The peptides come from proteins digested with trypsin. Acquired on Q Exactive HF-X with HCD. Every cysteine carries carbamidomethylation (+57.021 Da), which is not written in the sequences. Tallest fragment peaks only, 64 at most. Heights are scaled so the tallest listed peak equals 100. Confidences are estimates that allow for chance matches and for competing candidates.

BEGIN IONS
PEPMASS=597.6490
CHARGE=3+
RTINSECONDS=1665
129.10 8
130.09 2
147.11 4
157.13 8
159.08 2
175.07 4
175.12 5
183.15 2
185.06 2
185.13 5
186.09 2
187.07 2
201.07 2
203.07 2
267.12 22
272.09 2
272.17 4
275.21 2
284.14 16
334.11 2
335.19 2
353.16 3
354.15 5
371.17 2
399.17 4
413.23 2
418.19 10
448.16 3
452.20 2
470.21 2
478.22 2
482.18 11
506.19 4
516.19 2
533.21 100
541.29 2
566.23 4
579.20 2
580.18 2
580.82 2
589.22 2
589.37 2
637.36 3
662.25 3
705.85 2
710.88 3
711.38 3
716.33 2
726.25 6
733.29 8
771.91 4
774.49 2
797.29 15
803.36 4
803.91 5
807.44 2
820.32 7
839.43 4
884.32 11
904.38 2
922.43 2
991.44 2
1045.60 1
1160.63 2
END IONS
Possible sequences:
  LAGEM[+15.9949]LDAAEGKGSAVKK (high, 90%)
Modified residues: oxidation on M5
Chemical formula: C75H131N21O27S
Theoretical neutral mass: 1789.9244 Da
Precursor error: +0.4 ppm
Explained intensity: 16%
Bonds covered: 10 of 17
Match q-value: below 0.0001
Residues whose order the peaks leave open: G3-E4, A8-E10, G11-K12, G13-V16
Peak identities:
y1 147.11
y2 275.21
y6 589.37
y8 774.49
y11 1045.60
y12 1160.63
y12^2 580.82
y13^2 637.36
y14^2 710.88
y16^2 803.91
y17^2 839.43
b2 185.13
y1-H2O 129.10
y1-NH3 130.09
y16-CH4SO^2 771.91
a2 157.13
y14^2 iso1 711.38
Another precursor seems to contribute: DSSTSSYMTSK (2+), giving b2 203.07, y3 335.19, y6 716.33, y7 803.36, y9 991.44